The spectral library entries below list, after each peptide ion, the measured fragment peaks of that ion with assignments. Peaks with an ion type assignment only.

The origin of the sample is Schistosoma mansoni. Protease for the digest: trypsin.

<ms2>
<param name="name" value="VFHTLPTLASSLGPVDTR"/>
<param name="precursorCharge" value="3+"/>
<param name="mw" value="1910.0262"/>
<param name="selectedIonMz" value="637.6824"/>
<peak_list>
<p peak_mz="175.119" ab="25" ann="y1"/>
<p peak_mz="276.166" ab="85" ann="y2"/>
<p peak_mz="384.202" ab="12" ann="b3"/>
<p peak_mz="467.242" ab="11" ann="b4-H2O"/>
<p peak_mz="485.252" ab="17" ann="b4"/>
<p peak_mz="580.328" ab="20" ann="b5-H2O"/>
<p peak_mz="587.317" ab="36" ann="y5"/>
<p peak_mz="598.334" ab="26" ann="b5"/>
<p peak_mz="644.338" ab="100" ann="y6"/>
<p peak_mz="757.420" ab="22" ann="y7"/>
<p peak_mz="778.425" ab="14" ann="b7-H2O"/>
<p peak_mz="796.439" ab="16" ann="b7"/>
<p peak_mz="844.459" ab="11" ann="y8"/>
<p peak_mz="891.513" ab="11" ann="b8-H2O"/>
<p peak_mz="931.487" ab="19" ann="y9"/>
</peak_list>
</ms2>
Match probability: 0.99

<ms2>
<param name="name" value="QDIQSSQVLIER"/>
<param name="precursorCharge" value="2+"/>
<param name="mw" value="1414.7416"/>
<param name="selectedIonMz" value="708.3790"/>
<peak_list>
<p peak_mz="101.071" ab="100" ann="a1"/>
<p peak_mz="102.055" ab="30" ann="Imm-E"/>
<p peak_mz="175.119" ab="20" ann="y1"/>
<p peak_mz="216.098" ab="43" ann="a2"/>
<p peak_mz="226.082" ab="5" ann="b2-H2O"/>
<p peak_mz="244.093" ab="13" ann="b2"/>
<p peak_mz="357.177" ab="7" ann="b3"/>
<p peak_mz="530.331" ab="7" ann="y4"/>
<p peak_mz="844.489" ab="10" ann="y7"/>
<p peak_mz="931.520" ab="50" ann="y8"/>
<p peak_mz="1041.573" ab="8" ann="y9-H2O"/>
<p peak_mz="1042.557" ab="7" ann="y9-NH3"/>
<p peak_mz="1059.583" ab="18" ann="y9"/>
<p peak_mz="1172.659" ab="7" ann="y10"/>
<p peak_mz="1287.688" ab="14" ann="y11"/>
</peak_list>
</ms2>
Match probability: 0.99

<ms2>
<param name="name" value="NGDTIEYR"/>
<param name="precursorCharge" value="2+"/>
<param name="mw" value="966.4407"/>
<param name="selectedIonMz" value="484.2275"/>
<peak_list>
<p peak_mz="74.061" ab="27" ann="Imm-T"/>
<p peak_mz="84.045" ab="25" ann="Imm-E-H2O"/>
<p peak_mz="86.097" ab="100" ann="Imm-L/I"/>
<p peak_mz="87.056" ab="68" ann="a1"/>
<p peak_mz="88.040" ab="85" ann="Imm-D"/>
<p peak_mz="102.055" ab="7" ann="Imm-E"/>
<p peak_mz="112.087" ab="6" ann="Imm-R-NH3"/>
<p peak_mz="136.076" ab="47" ann="Imm-Y"/>
<p peak_mz="144.077" ab="18" ann="a2"/>
<p peak_mz="158.092" ab="12" ann="y1-NH3"/>
<p peak_mz="172.072" ab="31" ann="b2"/>
<p peak_mz="175.119" ab="79" ann="y1"/>
<p peak_mz="270.072" ab="9" ann="b3-NH3"/>
<p peak_mz="321.155" ab="6" ann="y2-NH3"/>
<p peak_mz="338.182" ab="71" ann="y2"/>
<p peak_mz="449.214" ab="9" ann="y3-H2O"/>
<p peak_mz="467.225" ab="86" ann="y3"/>
<p peak_mz="580.312" ab="44" ann="y4"/>
<p peak_mz="681.355" ab="78" ann="y5"/>
<p peak_mz="796.384" ab="15" ann="y6"/>
<p peak_mz="853.406" ab="23" ann="y7"/>
</peak_list>
</ms2>
Match probability: 0.99

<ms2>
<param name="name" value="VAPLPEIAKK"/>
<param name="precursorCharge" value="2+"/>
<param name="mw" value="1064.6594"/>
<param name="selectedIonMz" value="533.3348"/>
<peak_list>
<p peak_mz="84.045" ab="25" ann="Imm-E-H2O"/>
<p peak_mz="84.081" ab="27" ann="Imm-K-NH3"/>
<p peak_mz="86.097" ab="100" ann="Imm-L/I"/>
<p peak_mz="102.055" ab="10" ann="Imm-E"/>
<p peak_mz="129.102" ab="40" ann="y1-H2O"/>
<p peak_mz="130.086" ab="13" ann="y1-NH3"/>
<p peak_mz="143.118" ab="14" ann="a2"/>
<p peak_mz="147.113" ab="17" ann="y1"/>
<p peak_mz="171.112" ab="7" ann="b2"/>
<p peak_mz="268.165" ab="4" ann="b3"/>
<p peak_mz="275.207" ab="4" ann="y2"/>
<p peak_mz="340.184" ab="8" ann="int. LPE"/>
<p peak_mz="346.245" ab="4" ann="y3"/>
<p peak_mz="459.328" ab="4" ann="y4"/>
<p peak_mz="685.424" ab="44" ann="y6"/>
<p peak_mz="895.558" ab="4" ann="y8"/>
</peak_list>
</ms2>
Match probability: 0.99